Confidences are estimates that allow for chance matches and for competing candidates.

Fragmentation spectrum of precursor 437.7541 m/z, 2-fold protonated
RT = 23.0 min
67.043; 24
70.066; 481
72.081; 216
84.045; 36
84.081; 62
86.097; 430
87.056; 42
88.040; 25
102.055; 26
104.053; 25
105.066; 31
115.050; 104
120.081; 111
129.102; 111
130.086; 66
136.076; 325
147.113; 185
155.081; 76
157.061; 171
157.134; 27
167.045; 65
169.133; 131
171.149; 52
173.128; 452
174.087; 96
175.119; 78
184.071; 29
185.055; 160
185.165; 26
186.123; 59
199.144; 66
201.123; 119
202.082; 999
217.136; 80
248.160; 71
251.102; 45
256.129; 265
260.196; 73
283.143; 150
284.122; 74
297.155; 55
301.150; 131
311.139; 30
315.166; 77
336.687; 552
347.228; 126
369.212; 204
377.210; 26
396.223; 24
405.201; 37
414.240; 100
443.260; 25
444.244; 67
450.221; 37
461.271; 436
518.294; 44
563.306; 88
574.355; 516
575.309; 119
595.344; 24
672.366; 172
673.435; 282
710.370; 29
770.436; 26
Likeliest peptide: SNVLNSLK (99%)
Modified residues: none
Calculated mass: 873.4920 Da
Mass error: +1.9 ppm
Intensity explained: 53%
From protein: alanine transaminase (NEZAVI_LOCUS8323, A0A9P0HAM7)
Precursor neutral mass: 873.494 Da
Order taken from the database: S1-N2
What each peak is:
imm(V)	72.08
imm(K-NH3)	84.08
imm(L/I)	86.10
imm(N)	87.06
y1-H2O	129.10
y1-NH3	130.09
y1	147.11
internal SL-CO	173.13
a2	174.09
b2-H2O	184.07
b2-NH3	185.06
internal SL	201.12
b2	202.08
y2	260.20
b3-H2O	283.14
b3-NH3	284.12
internal LNS-H2O	297.16
b3	301.15
internal LNS	315.17
y3	347.23
b4-H2O	396.22
y4-H2O	443.26
y4-NH3	444.24
y4	461.27
y5	574.36
y7-NH3	770.44

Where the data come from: The specimen is from Nezara viridula. Sample details: material: salivary glands; sex and stage: mature female; extract: soluble protein extract, trypsin digest. The protease here was trypsin. Acquisition instrument: Q Exactive Plus.